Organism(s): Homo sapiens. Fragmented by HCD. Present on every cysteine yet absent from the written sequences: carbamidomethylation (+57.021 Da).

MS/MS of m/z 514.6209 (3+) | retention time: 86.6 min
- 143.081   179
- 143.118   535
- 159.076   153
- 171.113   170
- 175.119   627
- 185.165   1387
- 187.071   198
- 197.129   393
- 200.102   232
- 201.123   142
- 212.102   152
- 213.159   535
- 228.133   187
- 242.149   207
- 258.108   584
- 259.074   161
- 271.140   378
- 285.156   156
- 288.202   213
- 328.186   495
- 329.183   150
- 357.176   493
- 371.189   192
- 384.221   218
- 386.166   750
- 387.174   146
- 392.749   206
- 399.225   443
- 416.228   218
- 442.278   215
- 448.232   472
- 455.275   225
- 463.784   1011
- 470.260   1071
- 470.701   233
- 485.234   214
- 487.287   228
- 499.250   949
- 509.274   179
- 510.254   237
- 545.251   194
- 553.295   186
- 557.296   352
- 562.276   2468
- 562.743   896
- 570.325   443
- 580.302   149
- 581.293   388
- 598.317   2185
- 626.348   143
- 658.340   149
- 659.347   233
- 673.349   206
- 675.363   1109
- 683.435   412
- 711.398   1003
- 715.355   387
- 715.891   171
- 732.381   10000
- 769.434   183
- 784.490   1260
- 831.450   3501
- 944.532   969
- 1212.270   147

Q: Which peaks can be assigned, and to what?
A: 175.119: y(1) | 288.202: y(2) | 448.232: y(3) | 562.276: y(4) | 675.363: y(5) | 732.381: y(6) | 831.450: y(7) | 416.228: y(7)^2 | 944.532: y(8) | 213.159: b(2) | 328.186: b(3) | 399.225: b(4) | 470.260: b(5) | 598.317: b(6) | 711.398: b(7) | 545.251: y(4)-17 | 715.355: y(6)-17 | 580.302: b(6)-18 | 581.293: b(6)-17 | 185.165: a(2) | 570.325: a(6) | 143.081: internal AA | 143.118: internal GL-28 | 159.076: internal DA-28 | 171.113: internal GL | 187.071: internal DA | 200.102: internal AQ | 228.133: internal LN | 242.149: internal QI | 258.108: internal DAA | 271.140: internal AAQ | 285.156: internal GLN | 371.189: internal LDAA | 384.221: internal AAQI | 386.166: internal DAAQ

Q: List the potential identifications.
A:
- VLDAAQIVGLNCLR [confident]

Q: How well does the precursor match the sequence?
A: The calculated m/z is 514.6205, so the error is +0.9 ppm.